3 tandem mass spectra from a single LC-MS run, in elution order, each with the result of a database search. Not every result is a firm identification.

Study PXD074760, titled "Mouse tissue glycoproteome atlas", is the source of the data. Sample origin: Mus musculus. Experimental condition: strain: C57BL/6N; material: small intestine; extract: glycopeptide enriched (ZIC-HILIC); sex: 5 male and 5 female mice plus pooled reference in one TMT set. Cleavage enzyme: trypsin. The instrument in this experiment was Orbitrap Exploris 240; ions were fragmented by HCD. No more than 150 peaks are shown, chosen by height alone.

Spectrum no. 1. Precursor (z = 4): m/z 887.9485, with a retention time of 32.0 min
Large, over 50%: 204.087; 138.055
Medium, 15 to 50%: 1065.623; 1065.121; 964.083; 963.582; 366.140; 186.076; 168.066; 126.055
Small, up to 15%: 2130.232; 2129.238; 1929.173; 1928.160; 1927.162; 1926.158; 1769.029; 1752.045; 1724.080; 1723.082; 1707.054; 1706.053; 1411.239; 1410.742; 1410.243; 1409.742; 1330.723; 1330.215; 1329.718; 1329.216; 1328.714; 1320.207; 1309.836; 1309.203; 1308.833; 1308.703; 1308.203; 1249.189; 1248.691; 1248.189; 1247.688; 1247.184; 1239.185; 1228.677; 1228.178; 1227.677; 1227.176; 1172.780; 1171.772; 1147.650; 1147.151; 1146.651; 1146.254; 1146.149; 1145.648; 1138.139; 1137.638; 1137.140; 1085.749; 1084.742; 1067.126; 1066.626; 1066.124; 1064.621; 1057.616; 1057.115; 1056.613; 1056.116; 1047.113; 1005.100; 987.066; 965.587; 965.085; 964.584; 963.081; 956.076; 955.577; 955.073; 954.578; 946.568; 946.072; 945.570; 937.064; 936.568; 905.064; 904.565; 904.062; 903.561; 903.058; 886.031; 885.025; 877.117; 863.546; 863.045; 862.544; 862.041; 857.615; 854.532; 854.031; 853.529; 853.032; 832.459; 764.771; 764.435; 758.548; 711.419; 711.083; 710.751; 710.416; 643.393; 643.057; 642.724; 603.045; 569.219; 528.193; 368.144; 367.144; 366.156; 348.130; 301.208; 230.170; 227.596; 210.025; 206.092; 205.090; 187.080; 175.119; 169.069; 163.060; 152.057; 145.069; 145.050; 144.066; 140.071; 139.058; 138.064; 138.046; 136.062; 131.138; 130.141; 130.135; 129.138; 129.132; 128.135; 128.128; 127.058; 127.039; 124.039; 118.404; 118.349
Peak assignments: none made
Top hit: not identified

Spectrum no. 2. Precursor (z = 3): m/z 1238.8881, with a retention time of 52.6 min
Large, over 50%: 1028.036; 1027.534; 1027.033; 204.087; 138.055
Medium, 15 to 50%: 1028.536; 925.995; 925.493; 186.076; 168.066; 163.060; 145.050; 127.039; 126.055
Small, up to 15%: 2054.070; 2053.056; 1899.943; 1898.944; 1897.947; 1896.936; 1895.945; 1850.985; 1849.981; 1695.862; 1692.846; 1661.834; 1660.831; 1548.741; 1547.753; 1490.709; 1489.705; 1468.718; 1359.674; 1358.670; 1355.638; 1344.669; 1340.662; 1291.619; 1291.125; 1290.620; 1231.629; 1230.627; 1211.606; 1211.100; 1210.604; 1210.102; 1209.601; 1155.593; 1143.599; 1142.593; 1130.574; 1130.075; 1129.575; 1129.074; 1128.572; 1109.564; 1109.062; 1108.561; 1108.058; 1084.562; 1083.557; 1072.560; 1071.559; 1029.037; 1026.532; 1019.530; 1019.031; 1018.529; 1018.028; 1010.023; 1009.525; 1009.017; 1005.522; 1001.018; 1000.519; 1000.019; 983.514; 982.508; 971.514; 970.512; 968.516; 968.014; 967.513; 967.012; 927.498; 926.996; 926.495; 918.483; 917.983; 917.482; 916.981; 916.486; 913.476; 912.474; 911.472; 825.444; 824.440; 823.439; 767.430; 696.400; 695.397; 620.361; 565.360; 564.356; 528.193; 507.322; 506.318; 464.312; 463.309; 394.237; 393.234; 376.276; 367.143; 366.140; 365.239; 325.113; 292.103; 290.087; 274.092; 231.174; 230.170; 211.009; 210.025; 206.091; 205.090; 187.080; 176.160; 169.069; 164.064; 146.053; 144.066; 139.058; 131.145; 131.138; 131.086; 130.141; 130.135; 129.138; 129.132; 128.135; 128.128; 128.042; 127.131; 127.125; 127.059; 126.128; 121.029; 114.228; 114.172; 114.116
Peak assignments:
y1 +K[+229.1629]: 376.276
y2 +S: 463.309
y3 +T: 564.356
y4 +M: 695.397
y5 +E: 824.440
y6 +S: 911.472
y7 +A: 982.508
y8 +T: 1083.557
y9 +F: 1230.627
b1 +[+229.1629]-Y: 393.234
b2 +L: 506.318
b3 +N: 620.361
b4 +F: 767.430
b8: 1155.593
b7-NH3: 1009.525
a1: 365.239
HexNAc fragment oxonium: 138.055
HexNAc fragment oxonium: 144.066
HexNAc-2H2O oxonium: 168.066
HexNAc-H2O oxonium: 186.076
HexNAc oxonium: 204.087
HexHexNAc oxonium: 366.140
Hex2HexNAc oxonium: 528.193
Y0++: 925.493
Y1++: 1027.033
Y2++: 1128.572
Y3++: 1209.601
Y4++: 1290.620
Y0: 1849.981
Y1: 2053.056
cleaved tag: 230.170
reporter: 126.128
reporter: 127.125
reporter: 127.131
reporter: 128.128
reporter: 128.135
reporter: 129.132
reporter: 129.138
reporter: 130.135
reporter: 130.141
reporter: 131.138
reporter: 131.145
HexNAc fragment oxonium M+1: 139.058
HexNAc-2H2O oxonium M+1: 169.069
HexNAc-H2O oxonium M+1: 187.080
HexNAc oxonium M+1: 205.090
HexNAc oxonium M+2: 206.091
cleaved tag M+1: 231.174
HexHexNAc oxonium M+1: 367.143
b1 M+1: 394.237
y2 M+1: 464.312
b2 M+1: 507.322
y3 M+1: 565.360
y4 M+1: 696.400
y5 M+1: 825.444
y6 M+1: 912.474
y6 M+2: 913.476
Y0++ M+1: 925.995
Y0++ M+2: 926.495
Y0++ M+3: 926.996
y7 M+1: 983.514
Y1++ M+1: 1027.534
Y1++ M+2: 1028.036
Y1++ M+3: 1028.536
y8 M+1: 1084.562
Y2++ M+1: 1129.074
Y2++ M+2: 1129.575
Y2++ M+3: 1130.075
Y3++ M+1: 1210.102
Y3++ M+2: 1210.604
Y3++ M+3: 1211.100
y9 M+1: 1231.629
Y4++ M+1: 1291.125
Y4++ M+2: 1291.619
Y0 M+1: 1850.985
Y1 M+1: 2054.070
Top hit: [+229.1629]-YLNFTASEMTSK[+229.1629] plus an N-glycan near 1865 Da; its composition is open (fairly high)

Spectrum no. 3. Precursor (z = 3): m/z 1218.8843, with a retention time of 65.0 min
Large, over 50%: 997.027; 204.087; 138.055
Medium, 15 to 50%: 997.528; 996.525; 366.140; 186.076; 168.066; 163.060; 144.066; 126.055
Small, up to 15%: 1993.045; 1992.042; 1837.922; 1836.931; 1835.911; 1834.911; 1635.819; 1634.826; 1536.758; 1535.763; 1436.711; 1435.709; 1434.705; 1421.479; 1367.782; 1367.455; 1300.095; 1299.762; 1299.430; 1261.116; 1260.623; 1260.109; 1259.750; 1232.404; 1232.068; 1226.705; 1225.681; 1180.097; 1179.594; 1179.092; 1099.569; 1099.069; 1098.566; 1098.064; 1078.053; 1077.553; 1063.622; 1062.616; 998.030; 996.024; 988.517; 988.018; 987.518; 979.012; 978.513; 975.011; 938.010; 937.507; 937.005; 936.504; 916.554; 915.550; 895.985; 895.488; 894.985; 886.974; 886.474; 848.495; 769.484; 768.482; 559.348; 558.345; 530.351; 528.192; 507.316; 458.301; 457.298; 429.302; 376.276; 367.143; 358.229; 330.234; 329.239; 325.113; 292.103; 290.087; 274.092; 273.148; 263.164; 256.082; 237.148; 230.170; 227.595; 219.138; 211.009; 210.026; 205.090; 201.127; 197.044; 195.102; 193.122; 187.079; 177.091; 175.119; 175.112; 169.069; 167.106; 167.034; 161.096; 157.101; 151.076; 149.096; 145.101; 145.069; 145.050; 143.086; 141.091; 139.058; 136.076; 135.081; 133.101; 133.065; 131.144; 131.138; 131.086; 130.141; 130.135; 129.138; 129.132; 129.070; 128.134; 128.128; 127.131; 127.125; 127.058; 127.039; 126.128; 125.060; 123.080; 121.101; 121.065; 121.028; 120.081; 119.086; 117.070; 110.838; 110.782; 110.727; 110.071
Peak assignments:
y1 +R: 175.119
b1 +[+229.1629]-Q: 358.229
b2 +V: 457.298
b3 +T: 558.345
b5 +PL: 768.482
b6 +F: 915.550
b7 +F: 1062.616
a1: 330.234
a2: 429.302
a3: 530.351
HexNAc fragment oxonium: 138.055
HexNAc fragment oxonium: 144.066
HexNAc-2H2O oxonium: 168.066
HexNAc-H2O oxonium: 186.076
HexNAc oxonium: 204.087
HexHexNAc oxonium: 366.140
Hex2HexNAc oxonium: 528.192
Y0++: 894.985
Y1++: 996.525
Y2++: 1098.064
Y3++: 1179.092
Y4++: 1260.109
Imm-F: 120.081
Imm-Y: 136.076
cleaved tag: 230.170
reporter: 126.128
reporter: 127.125
reporter: 127.131
reporter: 128.128
reporter: 128.134
reporter: 129.132
reporter: 129.138
reporter: 130.135
reporter: 130.141
reporter: 131.138
reporter: 131.144
HexNAc fragment oxonium M+1: 139.058
HexNAc fragment oxonium M+1: 145.069
HexNAc-2H2O oxonium M+1: 169.069
HexNAc-H2O oxonium M+1: 187.079
HexNAc oxonium M+1: 205.090
HexHexNAc oxonium M+1: 367.143
b2 M+1: 458.301
b3 M+1: 559.348
b5 M+1: 769.484
Y0++ M+1: 895.488
Y0++ M+2: 895.985
b6 M+1: 916.554
Y1++ M+1: 997.027
Y1++ M+2: 997.528
Y1++ M+3: 998.030
b7 M+1: 1063.622
Y2++ M+1: 1098.566
Y2++ M+2: 1099.069
Y2++ M+3: 1099.569
Y3++ M+1: 1179.594
Y3++ M+2: 1180.097
Top hit: [+229.1629]-QVTPLFFYFQNR plus an N-glycan near 1865 Da; its composition is open, taking the precursor as the M+1 isotope peak (fairly high)